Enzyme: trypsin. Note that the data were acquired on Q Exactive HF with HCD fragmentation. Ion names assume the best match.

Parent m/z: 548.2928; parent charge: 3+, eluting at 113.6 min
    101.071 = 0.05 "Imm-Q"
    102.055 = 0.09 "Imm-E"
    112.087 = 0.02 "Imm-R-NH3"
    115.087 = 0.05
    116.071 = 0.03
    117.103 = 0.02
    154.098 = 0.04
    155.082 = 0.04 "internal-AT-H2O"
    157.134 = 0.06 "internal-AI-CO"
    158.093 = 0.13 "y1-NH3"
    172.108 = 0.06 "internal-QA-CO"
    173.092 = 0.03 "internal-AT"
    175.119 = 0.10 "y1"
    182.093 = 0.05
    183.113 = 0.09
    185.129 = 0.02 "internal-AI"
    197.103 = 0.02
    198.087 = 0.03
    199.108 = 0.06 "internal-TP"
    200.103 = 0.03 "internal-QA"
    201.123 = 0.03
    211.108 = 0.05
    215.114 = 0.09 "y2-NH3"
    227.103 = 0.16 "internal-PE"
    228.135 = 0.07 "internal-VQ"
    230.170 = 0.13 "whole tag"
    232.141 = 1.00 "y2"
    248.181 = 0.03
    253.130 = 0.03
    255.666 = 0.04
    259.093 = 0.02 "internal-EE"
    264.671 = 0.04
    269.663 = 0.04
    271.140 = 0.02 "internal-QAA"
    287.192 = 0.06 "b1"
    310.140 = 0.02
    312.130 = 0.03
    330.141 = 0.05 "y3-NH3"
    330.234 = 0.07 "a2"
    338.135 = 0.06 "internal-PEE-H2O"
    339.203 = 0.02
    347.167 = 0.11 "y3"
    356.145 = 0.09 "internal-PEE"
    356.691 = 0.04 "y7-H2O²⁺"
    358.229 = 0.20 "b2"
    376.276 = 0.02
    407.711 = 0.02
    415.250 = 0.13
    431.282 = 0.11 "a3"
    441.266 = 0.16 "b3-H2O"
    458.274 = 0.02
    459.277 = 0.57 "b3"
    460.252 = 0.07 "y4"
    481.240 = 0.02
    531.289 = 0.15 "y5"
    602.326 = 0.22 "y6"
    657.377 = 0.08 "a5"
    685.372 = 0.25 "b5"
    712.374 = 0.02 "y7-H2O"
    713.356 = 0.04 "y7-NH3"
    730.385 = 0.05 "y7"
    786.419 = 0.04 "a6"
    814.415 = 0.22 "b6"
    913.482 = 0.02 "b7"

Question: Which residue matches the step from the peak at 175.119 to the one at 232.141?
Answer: Measured gap 57.022 versus residue mass 57.021: a match to glycine (G).

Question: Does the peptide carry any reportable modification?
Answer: Yes. To report: a TMT 6/10/11-plex tag on the N-terminus.

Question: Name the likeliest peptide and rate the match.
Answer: (+229.16)-GATPEEVQAAIDGR (99%)

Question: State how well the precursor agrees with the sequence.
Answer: Error in ppm: +2.5 (calculated m/z 548.2914).